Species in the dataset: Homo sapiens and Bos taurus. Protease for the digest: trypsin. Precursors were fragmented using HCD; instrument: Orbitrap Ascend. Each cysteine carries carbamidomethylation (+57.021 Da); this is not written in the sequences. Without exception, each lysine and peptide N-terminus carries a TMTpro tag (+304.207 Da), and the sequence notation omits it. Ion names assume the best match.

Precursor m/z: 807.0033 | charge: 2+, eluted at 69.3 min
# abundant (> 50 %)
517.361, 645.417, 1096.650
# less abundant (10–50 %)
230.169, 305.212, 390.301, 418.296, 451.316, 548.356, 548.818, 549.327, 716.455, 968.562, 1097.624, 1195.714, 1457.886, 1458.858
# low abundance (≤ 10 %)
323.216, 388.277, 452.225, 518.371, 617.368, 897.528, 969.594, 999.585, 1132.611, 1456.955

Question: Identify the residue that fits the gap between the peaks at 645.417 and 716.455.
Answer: A gap of 71.038 fits alanine (A), residue mass 71.037.

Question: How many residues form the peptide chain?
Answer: Length: 9 residues.

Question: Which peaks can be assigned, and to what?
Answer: y1 +K at 451.316, y3 +PP at 645.417, y4 +A at 716.455, y6 +PW at 999.585, y7 +P at 1096.650, y7^2 at 548.818, y8 +V at 1195.714, b1 +I at 418.296, b2 +V at 517.361, b5 +PPW at 897.528, b6 +A at 968.562, a1 at 390.301, int(PPWA) at 452.225, cleaved tag at 305.212

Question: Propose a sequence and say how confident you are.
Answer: IVPPWAPPK
Match probability: 99%

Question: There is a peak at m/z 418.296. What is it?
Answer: m/z 418.296, ion b1, the first residue (I), charge 1+.

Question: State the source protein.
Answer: Large ribosomal subunit protein mL45 (MRPL45, Q9BRJ2, Homo sapiens), residues 265 to 273; number of other genes with the same peptide: 1.

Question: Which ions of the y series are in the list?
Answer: y1, y3, y4, y6, y7 and y8.